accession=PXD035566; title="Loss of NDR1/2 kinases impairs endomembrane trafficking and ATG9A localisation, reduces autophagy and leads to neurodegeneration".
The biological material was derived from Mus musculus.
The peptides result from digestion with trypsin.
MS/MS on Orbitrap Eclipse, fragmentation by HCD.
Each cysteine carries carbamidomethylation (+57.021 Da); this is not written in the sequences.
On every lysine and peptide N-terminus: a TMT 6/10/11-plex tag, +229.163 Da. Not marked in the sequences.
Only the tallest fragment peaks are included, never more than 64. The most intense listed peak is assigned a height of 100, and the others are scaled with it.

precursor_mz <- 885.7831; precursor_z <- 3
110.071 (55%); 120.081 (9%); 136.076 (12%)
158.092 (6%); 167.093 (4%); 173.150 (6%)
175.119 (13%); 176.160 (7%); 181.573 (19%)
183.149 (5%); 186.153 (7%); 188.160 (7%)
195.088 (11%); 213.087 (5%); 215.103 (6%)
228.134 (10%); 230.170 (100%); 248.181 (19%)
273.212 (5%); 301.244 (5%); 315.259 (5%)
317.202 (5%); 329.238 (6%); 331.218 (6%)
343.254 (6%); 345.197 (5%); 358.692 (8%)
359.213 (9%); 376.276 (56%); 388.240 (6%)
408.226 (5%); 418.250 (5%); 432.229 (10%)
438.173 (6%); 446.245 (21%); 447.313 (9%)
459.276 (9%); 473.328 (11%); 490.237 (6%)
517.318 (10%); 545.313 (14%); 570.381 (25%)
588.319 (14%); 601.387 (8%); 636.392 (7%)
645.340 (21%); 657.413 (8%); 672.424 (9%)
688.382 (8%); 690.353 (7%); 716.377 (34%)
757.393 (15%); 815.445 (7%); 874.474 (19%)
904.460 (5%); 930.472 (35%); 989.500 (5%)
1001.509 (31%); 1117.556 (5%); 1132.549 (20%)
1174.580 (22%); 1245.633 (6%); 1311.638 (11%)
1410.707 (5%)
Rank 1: GTAEGAVDAMLVHGQDAITVSNGGR
ID confidence: 99%
Calculated monoisotopic mass: 2654.3285 Da
Mass error: -0.4 ppm
Share of listed intensity explained: 54%
Backbone bonds with an ion: 18 of 24
Protein match: ER membrane protein complex subunit 1 (Emc1, Q8C7X2)
Position in protein: 82-106
Organism: Mus musculus
Assigned peaks: tag ion at 230.170, imm. H at 110.071, b8 at 930.472, b6 at 716.377, b9 at 1001.509, y12 at 1174.580, b5 at 645.340, b10 at 1132.549, y9 at 874.474, b4 at 588.319, y1 at 175.119, y13 at 1311.638, internal-GAV at 228.134, b3 at 459.276, a6 at 688.382, y7 at 690.353, b7 at 815.445, y5 at 490.237, b11 at 1245.633, internal-HGQD at 438.173, b2 at 388.240, y1-NH3 at 158.092, y10 at 989.500, y11 at 1117.556, y14 at 1410.707
Likely co-fragmented peptide: ESVPDFPLSPPK [z=2] - y1 at 376.276, b2 at 446.245, y2 at 473.328, b3 at 545.313, y3 at 570.381, y4 at 657.413, b5 at 757.393, b6 at 904.460